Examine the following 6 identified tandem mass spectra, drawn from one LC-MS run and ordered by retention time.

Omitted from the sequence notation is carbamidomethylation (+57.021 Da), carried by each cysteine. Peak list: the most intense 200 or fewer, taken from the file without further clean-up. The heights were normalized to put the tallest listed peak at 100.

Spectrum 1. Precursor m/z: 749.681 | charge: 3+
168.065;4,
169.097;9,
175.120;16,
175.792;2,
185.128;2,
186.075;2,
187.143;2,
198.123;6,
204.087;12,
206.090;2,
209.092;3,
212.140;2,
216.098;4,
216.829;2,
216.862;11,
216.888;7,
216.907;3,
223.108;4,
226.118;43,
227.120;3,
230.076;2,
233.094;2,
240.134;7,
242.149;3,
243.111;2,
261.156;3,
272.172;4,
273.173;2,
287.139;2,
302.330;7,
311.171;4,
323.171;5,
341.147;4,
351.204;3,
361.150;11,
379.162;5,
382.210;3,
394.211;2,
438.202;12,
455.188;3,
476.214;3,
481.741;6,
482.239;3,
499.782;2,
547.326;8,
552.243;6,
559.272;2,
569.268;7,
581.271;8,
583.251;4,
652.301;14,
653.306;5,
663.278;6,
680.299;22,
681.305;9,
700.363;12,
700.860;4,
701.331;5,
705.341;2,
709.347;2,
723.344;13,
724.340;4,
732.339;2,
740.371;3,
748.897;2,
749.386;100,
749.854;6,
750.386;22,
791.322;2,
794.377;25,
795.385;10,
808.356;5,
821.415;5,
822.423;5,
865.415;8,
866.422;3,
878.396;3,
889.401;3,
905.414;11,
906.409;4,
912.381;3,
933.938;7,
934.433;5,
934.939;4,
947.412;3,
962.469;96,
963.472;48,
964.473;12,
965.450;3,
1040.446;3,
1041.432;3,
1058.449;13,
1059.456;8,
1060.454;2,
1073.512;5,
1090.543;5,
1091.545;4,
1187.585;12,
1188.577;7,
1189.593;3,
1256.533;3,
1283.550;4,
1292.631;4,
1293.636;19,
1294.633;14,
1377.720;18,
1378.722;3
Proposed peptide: YSQPPQDNQPQPAAAAYQDR selected as M+2
Assignment confidence: 0.99
Not ruled out: none
Peak assignments: {"169.097": "internal-PA", "175.120": "y1+", "198.123": "internal-QP-CO", "216.098": "internal-SQ", "223.108": "a2+", "226.118": "internal-QP", "227.120": "internal-QP 13C", "230.076": "internal-DN", "233.094": "b2-H2O+", "240.134": "internal-PAA", "243.111": "internal-NQ", "311.171": "internal-PAAA", "323.171": "internal-QPP", "341.147": "internal-PQD", "361.150": "b3-H2O+", "379.162": "b3+", "382.210": "internal-PAAAA", "394.211": "internal-PQPA", "438.202": "internal-PPQD", "455.188": "internal-PQDN", "476.214": "b4+", "481.741": "y9++", "482.239": "y9++ 13C", "552.243": "internal-PPQDN", "581.271": "y4+", "583.251": "internal-PQDNQ", "652.301": "y5+", "653.306": "y5+ 13C", "680.299": "internal-PPQDNQ", "681.305": "internal-PPQDNQ 13C", "701.331": "b6+", "705.341": "y6-H2O+", "723.344": "y6+", "794.377": "y7+", "795.385": "y7+ 13C", "865.415": "y8+", "866.422": "y8+ 13C", "912.381": "b8-H2O+", "933.938": "y17++", "934.433": "y17++ 13C", "934.939": "y17++ 13C2", "962.469": "y9+", "963.472": "y9+ 13C", "964.473": "y9+ 13C2", "1040.446": "b9-H2O+", "1041.432": "b9-NH3+", "1058.449": "b9+", "1059.456": "b9+ 13C", "1060.454": "b9+ 13C2", "1073.512": "y10-NH3+", "1090.543": "y10+", "1091.545": "y10+ 13C", "1187.585": "y11+", "1283.550": "b11+"}

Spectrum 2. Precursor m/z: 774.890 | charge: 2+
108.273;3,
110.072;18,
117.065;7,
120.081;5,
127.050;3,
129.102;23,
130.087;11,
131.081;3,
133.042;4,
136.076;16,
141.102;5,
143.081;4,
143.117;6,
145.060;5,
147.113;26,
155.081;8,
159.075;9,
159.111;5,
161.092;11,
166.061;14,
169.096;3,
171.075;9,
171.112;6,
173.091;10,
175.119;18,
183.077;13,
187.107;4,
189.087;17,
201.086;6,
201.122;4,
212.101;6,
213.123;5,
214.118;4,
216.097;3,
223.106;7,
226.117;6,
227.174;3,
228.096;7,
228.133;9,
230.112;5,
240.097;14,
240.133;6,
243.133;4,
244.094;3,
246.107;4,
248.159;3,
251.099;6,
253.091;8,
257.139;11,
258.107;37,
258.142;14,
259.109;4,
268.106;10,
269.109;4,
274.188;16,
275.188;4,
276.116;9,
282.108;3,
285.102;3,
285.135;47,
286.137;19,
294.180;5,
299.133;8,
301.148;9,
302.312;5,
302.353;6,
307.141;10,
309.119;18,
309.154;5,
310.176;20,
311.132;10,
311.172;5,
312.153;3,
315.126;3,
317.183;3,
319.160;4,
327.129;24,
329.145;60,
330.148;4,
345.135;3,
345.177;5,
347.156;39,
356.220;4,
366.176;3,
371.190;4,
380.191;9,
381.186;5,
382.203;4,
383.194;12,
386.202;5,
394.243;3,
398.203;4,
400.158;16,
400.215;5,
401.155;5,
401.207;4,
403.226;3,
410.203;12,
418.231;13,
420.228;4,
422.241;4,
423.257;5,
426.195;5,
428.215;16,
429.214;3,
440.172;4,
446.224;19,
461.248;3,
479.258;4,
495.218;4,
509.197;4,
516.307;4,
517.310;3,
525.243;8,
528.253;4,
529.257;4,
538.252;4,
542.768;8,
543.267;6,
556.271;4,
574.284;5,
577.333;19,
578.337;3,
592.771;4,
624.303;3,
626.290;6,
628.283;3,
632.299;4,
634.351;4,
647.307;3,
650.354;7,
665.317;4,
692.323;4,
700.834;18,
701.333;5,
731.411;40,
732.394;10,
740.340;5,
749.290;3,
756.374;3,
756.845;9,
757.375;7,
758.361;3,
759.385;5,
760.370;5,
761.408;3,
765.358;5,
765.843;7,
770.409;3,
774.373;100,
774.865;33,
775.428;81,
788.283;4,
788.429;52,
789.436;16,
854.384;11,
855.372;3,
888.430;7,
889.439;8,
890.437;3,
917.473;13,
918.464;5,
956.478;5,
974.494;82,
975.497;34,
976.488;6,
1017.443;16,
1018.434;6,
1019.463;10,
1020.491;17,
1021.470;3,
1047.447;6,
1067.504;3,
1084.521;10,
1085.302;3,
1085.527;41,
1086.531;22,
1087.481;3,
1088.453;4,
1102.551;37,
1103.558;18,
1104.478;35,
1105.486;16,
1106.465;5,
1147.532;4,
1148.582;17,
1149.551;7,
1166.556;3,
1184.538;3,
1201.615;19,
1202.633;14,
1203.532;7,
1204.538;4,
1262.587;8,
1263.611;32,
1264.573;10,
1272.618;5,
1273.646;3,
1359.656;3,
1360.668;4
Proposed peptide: TSSAVQGEGPGPGLYK selected as M+1
Assignment confidence: 0.99
Not ruled out: none
Peak assignments: {"129.102": "y1-H2O+", "130.087": "y1-NH3+", "131.081": "internal-SA-CO", "136.076": "immonium Y", "143.117": "internal-AV-CO", "147.113": "y1+", "155.081": "internal-GP", "159.075": "internal-SA", "161.092": "a2+", "171.075": "b2-H2O+", "171.112": "internal-AV", "189.087": "b2+", "212.101": "internal-GPG", "228.096": "internal-SSA-H2O", "228.133": "internal-VQ", "240.133": "internal-SAV-H2O", "244.094": "internal-GEG", "246.107": "internal-SSA", "258.107": "b3-H2O+", "258.142": "internal-SAV", "259.109": "b3-H2O+ 13C", "276.116": "b3+", "309.154": "internal-GPGP", "310.176": "y2+", "319.160": "a4+", "329.145": "b4-H2O+", "330.148": "b4-H2O+ 13C", "345.177": "internal-SSAV", "347.156": "b4+", "386.202": "y8-NH3++", "418.231": "a5+", "422.241": "internal-PGPGL", "423.257": "y3+", "428.215": "b5-H2O+", "446.224": "b5+", "542.768": "y11-H2O++", "543.267": "y11-H2O++ 13C", "556.271": "b6-H2O+", "574.284": "b6+", "577.333": "y5+", "578.337": "y5+ 13C", "634.351": "y6+", "731.411": "y7+", "788.429": "y8+", "789.436": "y8+ 13C", "917.473": "y9+", "956.478": "y10-H2O+", "974.494": "y10+", "975.497": "y10+ 13C", "1085.527": "y11-NH3+", "1086.531": "y11-NH3+ 13C", "1102.551": "y11+", "1103.558": "y11+ 13C", "1201.615": "y12+"}

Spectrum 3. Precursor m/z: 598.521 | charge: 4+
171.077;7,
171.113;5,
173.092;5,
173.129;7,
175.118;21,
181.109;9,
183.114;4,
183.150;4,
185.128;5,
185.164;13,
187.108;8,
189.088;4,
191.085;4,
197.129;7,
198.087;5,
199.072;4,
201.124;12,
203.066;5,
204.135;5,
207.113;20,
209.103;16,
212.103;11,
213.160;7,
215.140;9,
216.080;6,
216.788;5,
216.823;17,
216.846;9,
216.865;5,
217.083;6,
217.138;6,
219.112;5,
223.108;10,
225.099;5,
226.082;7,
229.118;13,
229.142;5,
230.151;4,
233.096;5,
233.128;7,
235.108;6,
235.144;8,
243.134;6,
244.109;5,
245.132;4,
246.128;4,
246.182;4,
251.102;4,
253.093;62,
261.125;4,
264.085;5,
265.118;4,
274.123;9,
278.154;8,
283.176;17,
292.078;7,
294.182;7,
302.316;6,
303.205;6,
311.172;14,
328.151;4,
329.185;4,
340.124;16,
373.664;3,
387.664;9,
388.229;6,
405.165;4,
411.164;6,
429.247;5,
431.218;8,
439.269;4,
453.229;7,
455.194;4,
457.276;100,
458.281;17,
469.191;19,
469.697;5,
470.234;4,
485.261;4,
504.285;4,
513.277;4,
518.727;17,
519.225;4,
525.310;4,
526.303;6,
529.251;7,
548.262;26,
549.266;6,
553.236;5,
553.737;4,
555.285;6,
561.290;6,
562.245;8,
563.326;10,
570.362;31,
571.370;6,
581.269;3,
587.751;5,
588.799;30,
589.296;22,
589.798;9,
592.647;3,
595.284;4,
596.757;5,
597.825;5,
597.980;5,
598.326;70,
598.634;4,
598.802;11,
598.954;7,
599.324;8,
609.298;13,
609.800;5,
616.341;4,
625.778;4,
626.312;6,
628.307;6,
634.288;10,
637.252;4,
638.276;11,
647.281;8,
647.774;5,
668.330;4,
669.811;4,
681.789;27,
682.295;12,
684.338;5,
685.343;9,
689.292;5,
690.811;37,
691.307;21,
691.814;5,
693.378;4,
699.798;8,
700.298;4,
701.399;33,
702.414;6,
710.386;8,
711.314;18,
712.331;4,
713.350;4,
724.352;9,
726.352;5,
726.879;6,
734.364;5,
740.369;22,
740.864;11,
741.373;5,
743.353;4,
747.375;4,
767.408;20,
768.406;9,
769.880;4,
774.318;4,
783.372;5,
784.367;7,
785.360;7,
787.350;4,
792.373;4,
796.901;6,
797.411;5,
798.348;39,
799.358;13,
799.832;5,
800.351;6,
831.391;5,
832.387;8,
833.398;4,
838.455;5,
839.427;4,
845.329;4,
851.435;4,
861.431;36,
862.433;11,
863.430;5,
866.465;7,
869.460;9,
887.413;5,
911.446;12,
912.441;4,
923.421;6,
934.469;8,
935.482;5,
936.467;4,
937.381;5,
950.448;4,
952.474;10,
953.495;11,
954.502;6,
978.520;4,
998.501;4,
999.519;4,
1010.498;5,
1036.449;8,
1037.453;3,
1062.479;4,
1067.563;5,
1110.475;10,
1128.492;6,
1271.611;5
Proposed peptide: HDPEGTHYVSSTSMCMLPGGVK selected as M+1
Assignment confidence: 0.99
Not ruled out: none
Peak assignments: {"212.103": "internal-PGG", "225.099": "a2+", "229.142": "y5++", "246.182": "y2+", "253.093": "b2+", "303.205": "y3+", "311.172": "internal-PGGV", "387.664": "b7++", "405.165": "internal-CML", "431.218": "y8++", "457.276": "y5+", "458.281": "y5+ 13C", "469.191": "b8++", "469.697": "b8++ 13C", "518.727": "b9++", "519.225": "b9++ 13C", "553.236": "b10-H2O++", "553.737": "b10-H2O++ 13C", "562.245": "b10++", "570.362": "y6+", "571.370": "y6+ 13C", "596.757": "b11-H2O++", "625.778": "y12-NH3++", "634.288": "y12++", "637.252": "b6+", "647.281": "b12-H2O++", "699.798": "b13++", "700.298": "b13++ 13C", "701.399": "y7+", "774.318": "b7+", "845.329": "b15++", "861.431": "y8+", "862.433": "y8+ 13C", "863.430": "y8+ 13C2", "937.381": "b8+", "1036.449": "b9+", "1037.453": "b9+ 13C", "1062.479": "y10-NH3+"}

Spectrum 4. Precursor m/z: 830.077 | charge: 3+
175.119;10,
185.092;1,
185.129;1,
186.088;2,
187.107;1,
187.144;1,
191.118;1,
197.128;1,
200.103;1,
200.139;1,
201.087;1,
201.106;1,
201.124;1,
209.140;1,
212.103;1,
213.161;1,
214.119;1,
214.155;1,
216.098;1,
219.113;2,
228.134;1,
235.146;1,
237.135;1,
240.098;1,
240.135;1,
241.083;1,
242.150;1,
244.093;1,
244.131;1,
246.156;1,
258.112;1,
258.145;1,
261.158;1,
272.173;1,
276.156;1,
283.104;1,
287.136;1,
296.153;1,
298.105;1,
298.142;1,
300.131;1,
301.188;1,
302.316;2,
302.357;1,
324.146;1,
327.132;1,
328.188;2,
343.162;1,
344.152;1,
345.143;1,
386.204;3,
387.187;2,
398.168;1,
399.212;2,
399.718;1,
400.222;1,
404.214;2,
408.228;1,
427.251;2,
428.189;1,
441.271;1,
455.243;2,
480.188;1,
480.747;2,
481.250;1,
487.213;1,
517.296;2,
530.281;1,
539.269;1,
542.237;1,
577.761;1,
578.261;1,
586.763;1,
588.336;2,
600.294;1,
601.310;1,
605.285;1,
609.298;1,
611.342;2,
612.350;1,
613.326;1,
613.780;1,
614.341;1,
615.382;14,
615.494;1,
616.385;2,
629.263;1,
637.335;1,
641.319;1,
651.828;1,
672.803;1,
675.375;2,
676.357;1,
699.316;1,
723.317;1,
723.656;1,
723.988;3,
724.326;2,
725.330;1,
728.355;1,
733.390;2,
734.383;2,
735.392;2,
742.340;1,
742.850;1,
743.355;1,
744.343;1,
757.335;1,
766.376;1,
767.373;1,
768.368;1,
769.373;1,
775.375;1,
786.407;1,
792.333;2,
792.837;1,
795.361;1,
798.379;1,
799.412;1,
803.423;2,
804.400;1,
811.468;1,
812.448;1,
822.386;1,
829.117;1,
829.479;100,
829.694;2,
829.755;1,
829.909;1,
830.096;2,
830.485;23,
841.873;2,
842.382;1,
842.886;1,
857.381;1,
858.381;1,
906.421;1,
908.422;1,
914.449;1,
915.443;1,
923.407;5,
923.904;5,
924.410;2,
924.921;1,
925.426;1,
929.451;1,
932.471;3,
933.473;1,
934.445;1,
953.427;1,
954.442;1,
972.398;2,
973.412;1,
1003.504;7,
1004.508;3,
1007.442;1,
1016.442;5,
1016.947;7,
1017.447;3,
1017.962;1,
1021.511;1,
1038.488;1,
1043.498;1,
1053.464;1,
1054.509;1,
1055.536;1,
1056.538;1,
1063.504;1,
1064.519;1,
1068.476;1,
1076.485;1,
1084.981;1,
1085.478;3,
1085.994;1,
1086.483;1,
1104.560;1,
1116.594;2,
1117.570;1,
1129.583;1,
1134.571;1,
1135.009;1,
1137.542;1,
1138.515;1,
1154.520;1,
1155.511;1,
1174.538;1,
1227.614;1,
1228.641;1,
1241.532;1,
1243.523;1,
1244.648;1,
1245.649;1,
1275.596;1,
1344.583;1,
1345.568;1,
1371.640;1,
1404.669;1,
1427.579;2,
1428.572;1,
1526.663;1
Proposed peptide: NGQQNSIDDLSAQLAEQSAIQEK selected as M+1
Assignment confidence: 0.90
Not ruled out: none
Peak assignments: {"258.145": "y2-H2O+", "276.156": "y2+", "283.104": "b3-NH3+", "287.136": "internal-SAQ", "300.131": "b3+", "327.132": "internal-EQS-H2O", "345.143": "internal-EQS", "386.204": "y3-H2O+", "387.187": "y3-NH3+", "400.222": "internal-LSAQ", "404.214": "y3+", "428.189": "b4+", "517.296": "y4+", "542.237": "b5+", "588.336": "y5+", "629.263": "b6+", "675.375": "y6+", "742.340": "b7+", "786.407": "y7-NH3+", "803.423": "y7+", "857.381": "b8+", "858.381": "b8+ 13C", "914.449": "y8-H2O+", "932.471": "y8+", "933.473": "y8+ 13C", "972.398": "b9+", "1003.504": "y9+", "1004.508": "y9+ 13C", "1021.511": "y19-H2O++", "1068.476": "b10-NH3+", "1085.478": "b10+", "1086.483": "b10+ 13C", "1116.594": "y10+", "1154.520": "b11-H2O+", "1155.511": "b11-NH3+", "1227.614": "y11-NH3+", "1244.648": "y11+", "1245.649": "y11+ 13C", "1371.640": "b13+"}

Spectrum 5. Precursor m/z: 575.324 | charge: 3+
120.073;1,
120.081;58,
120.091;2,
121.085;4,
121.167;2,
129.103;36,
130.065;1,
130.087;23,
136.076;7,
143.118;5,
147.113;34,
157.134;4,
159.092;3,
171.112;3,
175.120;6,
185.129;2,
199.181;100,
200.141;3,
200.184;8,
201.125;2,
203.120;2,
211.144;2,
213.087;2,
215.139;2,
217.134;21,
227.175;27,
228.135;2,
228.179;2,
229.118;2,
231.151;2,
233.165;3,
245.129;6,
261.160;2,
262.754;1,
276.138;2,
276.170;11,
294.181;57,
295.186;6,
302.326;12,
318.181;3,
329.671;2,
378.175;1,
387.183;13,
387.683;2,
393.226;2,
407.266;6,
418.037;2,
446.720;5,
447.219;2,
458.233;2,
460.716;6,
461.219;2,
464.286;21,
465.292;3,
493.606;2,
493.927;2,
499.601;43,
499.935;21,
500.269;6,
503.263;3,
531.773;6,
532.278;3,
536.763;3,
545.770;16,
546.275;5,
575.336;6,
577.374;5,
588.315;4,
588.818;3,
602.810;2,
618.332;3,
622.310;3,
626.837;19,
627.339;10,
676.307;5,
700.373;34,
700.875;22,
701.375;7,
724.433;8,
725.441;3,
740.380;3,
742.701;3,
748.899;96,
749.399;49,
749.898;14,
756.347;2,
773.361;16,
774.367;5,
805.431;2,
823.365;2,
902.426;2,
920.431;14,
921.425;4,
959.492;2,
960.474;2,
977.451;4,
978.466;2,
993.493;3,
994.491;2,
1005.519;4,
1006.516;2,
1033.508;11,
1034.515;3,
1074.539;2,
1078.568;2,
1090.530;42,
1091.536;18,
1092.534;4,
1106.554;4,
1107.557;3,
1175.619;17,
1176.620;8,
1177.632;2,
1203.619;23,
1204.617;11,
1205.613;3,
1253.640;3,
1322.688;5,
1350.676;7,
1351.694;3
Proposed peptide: LLPFQREDFIGIFK selected as M+1
Assignment confidence: 0.99
Not ruled out: none
Peak assignments: {"120.081": "immonium F", "121.085": "immonium F 13C", "129.103": "y1-H2O+", "130.087": "y1-NH3+", "143.118": "internal-IG-CO", "147.113": "y1+", "171.112": "internal-IG", "199.181": "a2+", "200.184": "a2+ 13C", "211.144": "internal-LP", "217.134": "internal-PF-CO", "227.175": "b2+", "228.179": "b2+ 13C", "233.165": "internal-FI-CO", "245.129": "internal-PF", "261.160": "internal-FI", "276.170": "y2-H2O+", "294.181": "y2+", "295.186": "y2+ 13C", "318.181": "internal-FIG", "407.266": "y3+", "464.286": "y4+", "465.292": "y4+ 13C", "499.601": "y12+++", "499.935": "y12+++ 13C", "500.269": "y12+++ 13C2", "577.374": "y5+", "626.837": "y10++", "627.339": "y10++ 13C", "700.373": "y11++", "700.875": "y11++ 13C", "701.375": "y11++ 13C2", "724.433": "y6+", "725.441": "y6+ 13C", "740.380": "y12-NH3++", "748.899": "y12++", "749.399": "y12++ 13C", "749.898": "y12++ 13C2", "773.361": "internal-PFQRED", "774.367": "internal-PFQRED 13C"}

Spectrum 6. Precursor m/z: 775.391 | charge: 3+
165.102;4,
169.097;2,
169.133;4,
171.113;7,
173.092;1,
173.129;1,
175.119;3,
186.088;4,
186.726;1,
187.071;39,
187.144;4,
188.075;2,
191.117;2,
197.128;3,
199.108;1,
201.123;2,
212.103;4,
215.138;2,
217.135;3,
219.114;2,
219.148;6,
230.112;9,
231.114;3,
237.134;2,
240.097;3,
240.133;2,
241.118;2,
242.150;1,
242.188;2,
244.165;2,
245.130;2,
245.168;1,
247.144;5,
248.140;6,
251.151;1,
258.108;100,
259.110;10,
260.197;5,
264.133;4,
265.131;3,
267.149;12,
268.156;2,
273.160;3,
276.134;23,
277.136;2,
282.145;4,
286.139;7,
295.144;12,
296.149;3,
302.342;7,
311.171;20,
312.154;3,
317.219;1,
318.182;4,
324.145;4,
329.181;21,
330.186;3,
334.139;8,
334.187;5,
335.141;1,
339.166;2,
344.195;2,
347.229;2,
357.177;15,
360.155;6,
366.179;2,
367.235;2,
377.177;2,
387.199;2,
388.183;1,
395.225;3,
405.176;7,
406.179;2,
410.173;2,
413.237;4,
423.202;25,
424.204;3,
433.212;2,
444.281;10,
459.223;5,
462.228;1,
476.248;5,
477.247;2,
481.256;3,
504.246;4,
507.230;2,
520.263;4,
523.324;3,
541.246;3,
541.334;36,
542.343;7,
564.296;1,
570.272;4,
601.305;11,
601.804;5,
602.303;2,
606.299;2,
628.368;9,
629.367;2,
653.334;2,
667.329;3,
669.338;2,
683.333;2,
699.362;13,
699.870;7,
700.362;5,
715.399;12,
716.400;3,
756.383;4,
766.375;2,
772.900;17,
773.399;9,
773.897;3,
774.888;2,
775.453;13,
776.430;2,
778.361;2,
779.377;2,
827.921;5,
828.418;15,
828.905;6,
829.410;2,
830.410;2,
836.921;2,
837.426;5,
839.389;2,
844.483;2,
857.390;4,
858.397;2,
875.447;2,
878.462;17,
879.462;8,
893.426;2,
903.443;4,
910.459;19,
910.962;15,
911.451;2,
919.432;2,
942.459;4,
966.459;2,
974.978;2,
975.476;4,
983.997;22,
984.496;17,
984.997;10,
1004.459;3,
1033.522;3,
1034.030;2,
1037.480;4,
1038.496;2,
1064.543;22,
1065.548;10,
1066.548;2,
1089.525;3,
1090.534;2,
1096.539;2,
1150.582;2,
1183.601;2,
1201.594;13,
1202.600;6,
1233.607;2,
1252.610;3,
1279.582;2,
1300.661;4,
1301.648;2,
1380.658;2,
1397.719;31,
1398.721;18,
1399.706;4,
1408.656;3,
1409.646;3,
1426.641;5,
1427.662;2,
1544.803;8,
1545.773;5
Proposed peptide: ADAVFFQFPVHWYSSPPSLK selected as M+1
Assignment confidence: 0.99
Not ruled out: none
Peak assignments: {"169.133": "internal-PV-CO", "171.113": "internal-AV", "173.129": "internal-SL-CO", "187.071": "b2+", "188.075": "b2+ 13C", "197.128": "internal-PV", "201.123": "internal-SL", "217.135": "internal-FP-CO", "219.148": "internal-VF-CO", "230.112": "a3+", "231.114": "a3+ 13C", "237.134": "internal-VH", "240.097": "b3-H2O+", "242.188": "y2-H2O+", "245.130": "internal-FP", "247.144": "internal-VF", "248.140": "internal-FQ-CO", "258.108": "b3+", "259.110": "b3+ 13C", "260.197": "y2+", "264.133": "internal-SPP-H2O", "267.149": "internal-FF-CO", "268.156": "internal-FF-CO 13C", "276.134": "internal-FQ", "277.136": "internal-FQ 13C", "282.145": "internal-SPP", "286.139": "internal-DAV", "295.144": "internal-FF", "296.149": "internal-HW-CO", "318.182": "internal-AVF", "324.145": "internal-HW", "329.181": "a4+", "330.186": "a4+ 13C", "334.187": "internal-PVH", "339.166": "b4-H2O+", "344.195": "internal-FPV", "347.229": "y3+", "357.177": "b4+", "423.202": "internal-FFQ", "424.204": "internal-FFQ 13C", "444.281": "y4+", "476.248": "a5+", "477.247": "a5+ 13C", "481.256": "internal-FPVH", "504.246": "b5+", "520.263": "internal-PVHW", "523.324": "y5-H2O+", "541.334": "y5+", "570.272": "internal-FFQF", "601.305": "y10++", "601.804": "y10++ 13C", "602.303": "y10++ 13C2", "628.368": "y6+", "629.367": "y6+ 13C", "683.333": "internal-PVHWY", "699.362": "y12++", "715.399": "y7+", "716.400": "y7+ 13C", "772.900": "y13++", "773.399": "y13++ 13C", "773.897": "y13++ 13C2", "779.377": "b7+", "827.921": "y14-H2O++", "828.418": "y14-NH3++", "836.921": "y14++", "837.426": "y14++ 13C", "839.389": "b14-H2O++", "878.462": "y8+", "879.462": "y8+ 13C", "910.459": "y15++", "910.962": "y15++ 13C", "975.476": "y16-NH3++", "983.997": "y16++", "984.496": "y16++ 13C", "984.997": "y16++ 13C2", "1033.522": "y17++", "1034.030": "y17++ 13C", "1064.543": "y9+", "1065.548": "y9+ 13C", "1066.548": "y9+ 13C2", "1183.601": "y10-H2O+", "1201.594": "y10+", "1202.600": "y10+ 13C", "1300.661": "y11+", "1397.719": "y12+", "1398.721": "y12+ 13C", "1544.803": "y13+"}

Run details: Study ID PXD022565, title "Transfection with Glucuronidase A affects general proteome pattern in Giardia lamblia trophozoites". Material from Giardia duodenalis assemblage B was analysed. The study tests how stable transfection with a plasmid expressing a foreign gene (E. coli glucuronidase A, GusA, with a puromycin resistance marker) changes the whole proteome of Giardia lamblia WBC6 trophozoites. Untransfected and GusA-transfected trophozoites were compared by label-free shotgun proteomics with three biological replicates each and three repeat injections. Conditions of this sample: strain: WBC6; material: trophozoites; genotype: wild type (untransfected); medium: modified TYI-S-33. Enzyme: trypsin. Tandem mass spectra were obtained on Q Exactive HF by means of HCD fragmentation.